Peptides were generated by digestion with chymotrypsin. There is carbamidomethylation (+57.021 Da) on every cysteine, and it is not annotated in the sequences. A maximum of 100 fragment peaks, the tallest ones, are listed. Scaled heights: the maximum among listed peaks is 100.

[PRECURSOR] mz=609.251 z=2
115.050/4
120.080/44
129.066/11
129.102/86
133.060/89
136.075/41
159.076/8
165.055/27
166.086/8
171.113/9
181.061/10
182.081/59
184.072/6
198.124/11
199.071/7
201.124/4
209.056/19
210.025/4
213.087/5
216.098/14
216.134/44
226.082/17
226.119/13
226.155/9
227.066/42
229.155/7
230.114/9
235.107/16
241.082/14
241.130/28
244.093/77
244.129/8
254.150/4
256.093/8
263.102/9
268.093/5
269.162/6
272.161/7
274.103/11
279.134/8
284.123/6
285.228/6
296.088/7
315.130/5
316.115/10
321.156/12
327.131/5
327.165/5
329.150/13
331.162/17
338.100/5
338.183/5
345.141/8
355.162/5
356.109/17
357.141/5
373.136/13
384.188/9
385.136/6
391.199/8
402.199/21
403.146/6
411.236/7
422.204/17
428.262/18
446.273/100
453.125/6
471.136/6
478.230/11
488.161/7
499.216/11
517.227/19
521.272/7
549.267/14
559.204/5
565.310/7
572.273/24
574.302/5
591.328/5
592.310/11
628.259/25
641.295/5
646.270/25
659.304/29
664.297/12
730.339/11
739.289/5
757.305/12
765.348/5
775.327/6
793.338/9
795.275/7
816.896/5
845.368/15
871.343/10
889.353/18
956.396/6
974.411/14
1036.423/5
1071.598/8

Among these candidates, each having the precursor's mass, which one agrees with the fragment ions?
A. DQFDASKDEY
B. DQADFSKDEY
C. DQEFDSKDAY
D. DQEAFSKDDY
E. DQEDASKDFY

DQEDASKDFY (E).

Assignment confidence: 0.99
Peak labels: 182.08 is y1, 329.15 is y2, 572.27 is y4, 659.30 is y5, 730.34 is y6, 845.37 is y7, 974.41 is y8, 244.09 is b2, 373.14 is b3, 488.16 is b4, 559.20 is b5, 889.35 is b8, 1036.42 is b9, 641.30 is y5-H2O, 956.40 is y8-H2O, 226.08 is b2-H2O, 227.07 is b2-NH3, 356.11 is b3-NH3, 471.14 is b4-NH3, 757.31 is b7-NH3, 871.34 is b8-H2O, 216.10 is a2, 345.14 is a3, 256.09 is internal DAS-H2O, 274.10 is internal DAS, 316.12 is internal EDA, 331.16 is internal SKD, 391.20 is internal KDF, 402.20 is internal DASK, 403.15 is internal EDAS, 478.23 is internal SKDF, 120.08 is immonium F, 136.08 is immonium Y